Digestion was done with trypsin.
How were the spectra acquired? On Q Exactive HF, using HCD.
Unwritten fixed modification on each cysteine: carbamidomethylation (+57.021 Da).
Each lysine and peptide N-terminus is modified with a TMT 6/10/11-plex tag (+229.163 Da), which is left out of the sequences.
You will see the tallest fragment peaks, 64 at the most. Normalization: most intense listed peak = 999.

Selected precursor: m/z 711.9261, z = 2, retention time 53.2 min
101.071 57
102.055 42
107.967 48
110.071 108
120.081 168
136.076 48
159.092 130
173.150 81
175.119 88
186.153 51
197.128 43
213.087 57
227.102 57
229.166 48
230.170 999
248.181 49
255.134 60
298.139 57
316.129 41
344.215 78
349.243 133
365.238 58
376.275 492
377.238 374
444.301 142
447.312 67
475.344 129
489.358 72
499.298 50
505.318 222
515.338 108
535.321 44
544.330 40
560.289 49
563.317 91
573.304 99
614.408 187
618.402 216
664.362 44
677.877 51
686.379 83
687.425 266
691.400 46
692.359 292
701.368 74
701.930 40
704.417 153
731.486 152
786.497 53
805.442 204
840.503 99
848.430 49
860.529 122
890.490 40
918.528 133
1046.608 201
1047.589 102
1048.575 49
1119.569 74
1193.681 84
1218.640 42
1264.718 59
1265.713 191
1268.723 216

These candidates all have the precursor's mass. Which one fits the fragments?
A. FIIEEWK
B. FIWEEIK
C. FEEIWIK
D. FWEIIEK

D. Matched b and y ions: 5 for A, 7 for B, 5 for C and 11 for D.

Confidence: secure
Assigned peaks:
102.055	immonium E
120.081	immonium F
159.092	immonium W
230.170	whole tag
349.243	a1
376.275	y1
377.238	b1
505.318	y2
535.321	a2
563.317	b2
618.402	y3
664.362	a3
692.359	b3
731.486	y4
805.442	b4
860.529	y5
918.528	b5
1046.608	y6